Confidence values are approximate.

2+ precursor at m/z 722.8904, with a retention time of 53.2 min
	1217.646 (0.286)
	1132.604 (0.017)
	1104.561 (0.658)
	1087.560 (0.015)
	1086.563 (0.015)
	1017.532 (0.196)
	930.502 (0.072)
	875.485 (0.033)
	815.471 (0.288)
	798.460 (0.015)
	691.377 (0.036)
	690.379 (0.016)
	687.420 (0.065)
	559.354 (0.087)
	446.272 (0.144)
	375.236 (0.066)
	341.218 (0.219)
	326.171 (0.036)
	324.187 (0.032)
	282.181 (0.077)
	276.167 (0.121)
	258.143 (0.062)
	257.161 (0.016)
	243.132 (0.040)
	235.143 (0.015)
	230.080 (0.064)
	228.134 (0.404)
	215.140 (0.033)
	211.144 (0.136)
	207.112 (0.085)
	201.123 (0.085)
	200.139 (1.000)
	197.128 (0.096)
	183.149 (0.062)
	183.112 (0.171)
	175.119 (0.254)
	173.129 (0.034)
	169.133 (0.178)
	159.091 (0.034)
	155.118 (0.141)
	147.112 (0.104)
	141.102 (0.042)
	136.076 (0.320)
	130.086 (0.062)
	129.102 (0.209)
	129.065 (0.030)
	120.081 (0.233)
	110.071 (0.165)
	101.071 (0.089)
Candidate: NLLSSDQQLAVTR (confidence 0.99)
Mods: none
Molecular formula: C60H105N19O22
Monoisotopic mass: 1443.7682 Da
Matched intensity: 65%
Bond coverage: 11 of 12
Measured neutral mass: 1443.766 Da
Assignments:
	1217.646 (0.286) [y11]
	1132.604 (0.017) [?]
	1104.561 (0.658) [y10]
	1087.560 (0.015) [y10-H2O M+1]
	1086.563 (0.015) [y10-H2O]
	1017.532 (0.196) [y9]
	930.502 (0.072) [y8]
	875.485 (0.033) [?]
	815.471 (0.288) [y7]
	798.460 (0.015) [?]
	691.377 (0.036) [?]
	690.379 (0.016) [?]
	687.420 (0.065) [y6]
	559.354 (0.087) [y5]
	446.272 (0.144) [y4]
	375.236 (0.066) [y3]
	341.218 (0.219) [b3]
	326.171 (0.036) [?]
	324.187 (0.032) [b3-NH3]
	282.181 (0.077) [?]
	276.167 (0.121) [y2]
	258.143 (0.062) [?]
	257.161 (0.016) [?]
	243.132 (0.040) [?]
	235.143 (0.015) [?]
	230.080 (0.064) [?]
	228.134 (0.404) [b2]
	215.140 (0.033) [?]
	211.144 (0.136) [?]
	207.112 (0.085) [?]
	201.123 (0.085) [int. LS]
	200.139 (1.000) [a2]
	197.128 (0.096) [?]
	183.149 (0.062) [?]
	183.112 (0.171) [int. LS-H2O]
	175.119 (0.254) [y1]
	173.129 (0.034) [int. LS-CO]
	169.133 (0.178) [?]
	159.091 (0.034) [?]
	155.118 (0.141) [?]
	147.112 (0.104) [?]
	141.102 (0.042) [?]
	136.076 (0.320) [?]
	130.086 (0.062) [?]
	129.102 (0.209) [?]
	129.065 (0.030) [?]
	120.081 (0.233) [?]
	110.071 (0.165) [?]
	101.071 (0.089) [Q immonium]

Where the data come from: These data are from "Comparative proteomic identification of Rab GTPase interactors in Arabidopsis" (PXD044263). Sample source (organism): Arabidopsis thaliana. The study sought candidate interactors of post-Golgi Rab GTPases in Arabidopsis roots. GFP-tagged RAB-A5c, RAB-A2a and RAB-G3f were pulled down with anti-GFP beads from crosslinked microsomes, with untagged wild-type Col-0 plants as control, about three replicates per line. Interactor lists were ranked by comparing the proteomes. Recorded for this sample: strain: Col-0; material: roots; treatment: naphthyl acetic acid; dose: 5 µM; time: 3 days after treatment (17 days growth); medium: 0.3x Murashige and Skoog, 1% sucrose, liquid; extract: anti-GFP co-immunoprecipitation of crosslinked microsomes. Proteolysis was carried out with trypsin. Measurements were performed with Q Exactive as the instrument.